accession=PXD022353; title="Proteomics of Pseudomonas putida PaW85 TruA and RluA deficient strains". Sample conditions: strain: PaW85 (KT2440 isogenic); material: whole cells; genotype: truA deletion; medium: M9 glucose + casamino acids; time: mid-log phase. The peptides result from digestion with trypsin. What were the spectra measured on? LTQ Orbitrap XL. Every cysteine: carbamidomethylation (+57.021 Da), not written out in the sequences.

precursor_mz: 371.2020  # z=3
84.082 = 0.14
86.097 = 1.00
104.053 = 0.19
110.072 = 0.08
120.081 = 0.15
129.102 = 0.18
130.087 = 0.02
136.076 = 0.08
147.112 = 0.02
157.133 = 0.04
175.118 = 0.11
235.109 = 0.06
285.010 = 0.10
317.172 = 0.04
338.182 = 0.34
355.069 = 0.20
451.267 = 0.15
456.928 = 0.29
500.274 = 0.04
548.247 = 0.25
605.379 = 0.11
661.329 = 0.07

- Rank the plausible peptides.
    FREDLLYR (98%)

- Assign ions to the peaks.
  immonium L/I (86.097); y2 (338.182); b4 (548.247); immonium F (120.081); y3 (451.267); y1 (175.118); immonium Y (136.076); b5 (661.329)

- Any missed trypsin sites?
  1 (after R2).

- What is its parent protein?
  Alginate biosynthesis transcriptional regulatory protein AlgB (algB, Q88RJ6), residues 300 to 307.

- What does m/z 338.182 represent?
  m/z 338.182 is y2: the last 2 residues (YR), charge 1+.